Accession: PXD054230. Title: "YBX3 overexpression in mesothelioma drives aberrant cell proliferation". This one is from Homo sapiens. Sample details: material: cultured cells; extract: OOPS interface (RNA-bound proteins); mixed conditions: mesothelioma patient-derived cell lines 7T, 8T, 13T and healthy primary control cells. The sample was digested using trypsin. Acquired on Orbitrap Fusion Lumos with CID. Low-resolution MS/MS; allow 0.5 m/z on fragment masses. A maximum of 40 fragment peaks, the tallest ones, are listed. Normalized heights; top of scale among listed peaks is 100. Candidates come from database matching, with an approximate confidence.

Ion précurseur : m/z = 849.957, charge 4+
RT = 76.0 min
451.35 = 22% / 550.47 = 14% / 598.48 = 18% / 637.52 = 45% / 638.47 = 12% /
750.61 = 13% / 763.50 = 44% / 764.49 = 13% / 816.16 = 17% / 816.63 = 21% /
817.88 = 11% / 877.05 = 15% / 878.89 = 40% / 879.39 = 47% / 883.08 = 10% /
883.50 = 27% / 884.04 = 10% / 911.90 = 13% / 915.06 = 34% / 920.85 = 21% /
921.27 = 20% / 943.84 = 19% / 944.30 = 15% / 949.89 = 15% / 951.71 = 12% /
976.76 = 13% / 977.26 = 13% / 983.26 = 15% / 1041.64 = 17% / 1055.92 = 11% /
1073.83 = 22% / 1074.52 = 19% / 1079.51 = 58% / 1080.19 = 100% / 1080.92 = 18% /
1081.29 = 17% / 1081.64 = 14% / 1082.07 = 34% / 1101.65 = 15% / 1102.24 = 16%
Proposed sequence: (tmtpro)-TEIDK(tmtpro)PSQMQVTDVQDNSISVK(tmtpro) + a sodium ion in place of a proton (+21.982 Da) (site open)
Match confidence: 40%
Also possible: none found
Annotation: 451.35 y1 +K(tmtpro), 550.47 y2 +V, 637.52 y3 +S, 750.61 y4 +I, 951.71 y6 +NS, 816.16 y12^2+, 1101.65 y17^2+, 878.89 y18^3+ +K(tmtpro), 763.50 b4, 638.47 y3 isotope, 764.49 b4 isotope